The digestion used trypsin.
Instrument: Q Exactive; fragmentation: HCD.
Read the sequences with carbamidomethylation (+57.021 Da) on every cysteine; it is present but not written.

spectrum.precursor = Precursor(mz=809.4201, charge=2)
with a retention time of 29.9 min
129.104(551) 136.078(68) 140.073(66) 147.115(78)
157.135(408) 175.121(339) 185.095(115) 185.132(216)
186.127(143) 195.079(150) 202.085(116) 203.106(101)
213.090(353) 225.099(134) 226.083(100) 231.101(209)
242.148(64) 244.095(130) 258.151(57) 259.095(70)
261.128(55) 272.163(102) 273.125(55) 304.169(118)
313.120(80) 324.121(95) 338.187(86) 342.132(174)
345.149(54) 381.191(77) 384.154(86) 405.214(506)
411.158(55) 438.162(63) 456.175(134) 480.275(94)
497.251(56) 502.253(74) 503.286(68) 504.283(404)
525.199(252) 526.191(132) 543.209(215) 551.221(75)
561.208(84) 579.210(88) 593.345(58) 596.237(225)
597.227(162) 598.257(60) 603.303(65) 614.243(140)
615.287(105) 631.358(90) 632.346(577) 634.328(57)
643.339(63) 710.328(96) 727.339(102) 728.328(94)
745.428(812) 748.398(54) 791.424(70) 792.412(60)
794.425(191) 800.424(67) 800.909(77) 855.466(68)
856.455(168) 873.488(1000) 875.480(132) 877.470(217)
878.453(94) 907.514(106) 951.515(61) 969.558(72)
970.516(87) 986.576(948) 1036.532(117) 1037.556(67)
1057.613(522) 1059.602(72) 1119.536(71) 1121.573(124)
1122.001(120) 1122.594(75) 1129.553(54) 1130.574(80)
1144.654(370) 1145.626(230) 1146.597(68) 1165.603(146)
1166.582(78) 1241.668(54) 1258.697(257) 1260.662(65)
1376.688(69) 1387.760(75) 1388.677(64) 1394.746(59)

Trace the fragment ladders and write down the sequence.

The precursor m/z of 809.4201 at charge 2+ translates to a neutral mass of 1616.826 Da.

The y ladder begins at 19.018 (water plus a proton) and is read from the C-terminus:
y1 175.121: +156.103 = R
y2 304.169: +129.048 = E
y3 405.214: +101.045 = T
y4 504.283: +99.069 = V
y5 632.346: +128.063 = Q
y6 745.428: +113.082 = L/I
y7 873.488: +128.060 = Q
y8 986.576: +113.088 = L/I
y9 1057.613: +71.037 = A
y10 1144.654: +87.041 = S
y11 1258.697: +114.043 = N
Interval from the last y ion to the full peptide (MH+): 359.14 = an open gap

These steps get as far as [gap 359.14]NSALQLQVTER, leaving the gaps open. Leu and Ile weigh the same, so both are written L.

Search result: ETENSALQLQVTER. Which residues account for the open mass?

359.14: ETE, 359.133 by calculation
The peptide's calculated mass is 1616.801 Da.

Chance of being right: 99%
Peak assignments: 157.14 internal-AL-CO, 175.12 y1, 185.13 internal-AL, 202.09 internal-NS, 203.11 a2, 213.09 b2-H2O, 226.08 internal-EN-H2O, 231.10 b2, 244.10 internal-EN, 272.16 internal-SAL, 273.13 internal-NSA, 304.17 y2, 342.13 b3-H2O, 405.21 y3, 456.18 b4-H2O, 504.28 y4, 543.21 b5-H2O, 614.24 b6-H2O, 632.35 y5, 727.34 b7-H2O, 728.33 b7-NH3, 745.43 y6, 800.91 precursor-NH3(2+), 856.46 y7-NH3, 873.49 y7, 969.56 y8-NH3, 986.58 y8, 1057.61 y9, 1144.65 y10, 1241.67 y11-NH3, 1258.70 y11